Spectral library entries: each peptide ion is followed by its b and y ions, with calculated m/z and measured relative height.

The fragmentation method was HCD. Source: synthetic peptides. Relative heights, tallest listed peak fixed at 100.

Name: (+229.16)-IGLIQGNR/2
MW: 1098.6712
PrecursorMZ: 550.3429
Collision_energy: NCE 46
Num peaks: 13
175.119 53 y1
289.162 4 y2
343.254 23 b1
346.183 12 y3
400.276 75 b2
474.242 10 y4
513.360 100 b3
587.326 7 y5
626.444 23 b4
700.410 3 y6
754.502 5 b5
757.432 22 y7
811.524 1 b6

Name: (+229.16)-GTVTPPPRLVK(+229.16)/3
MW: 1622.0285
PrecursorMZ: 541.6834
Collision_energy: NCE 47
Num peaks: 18
287.192 24 b1
376.276 55 y1
388.239 78 b2
421.295 6 y5++
469.821 6 y6++
475.344 32 y2
487.308 93 b3
518.347 28 y7++
568.871 4 y8++
574.853 1 b9++
588.355 100 b4
588.428 16 y3
618.406 2 y9++
668.929 2 y10++
841.582 6 y5
938.635 8 y6
1035.688 15 y7
1136.735 4 y8

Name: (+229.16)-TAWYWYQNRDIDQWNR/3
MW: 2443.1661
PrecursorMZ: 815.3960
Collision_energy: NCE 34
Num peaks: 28
175.119 27 y1
289.162 4 y2
331.218 14 b1
402.255 13 b2
475.241 5 y3
551.773 2 y8++
588.334 20 b3
603.300 88 y4
608.794 3 y9++
672.824 3 y10++
718.327 8 y5
749.875 6 b9++
751.398 40 b4
754.355 3 y11++
807.389 33 b10++
831.411 18 y6
847.395 5 y12++
863.931 5 b11++
921.444 100 b12++
928.927 7 y13++
937.477 18 b5
946.438 10 y7
985.473 17 b13++
1021.966 7 y14++
1057.485 12 y15++
1078.513 3 b14++
1100.540 4 b6
1135.534 11 b15++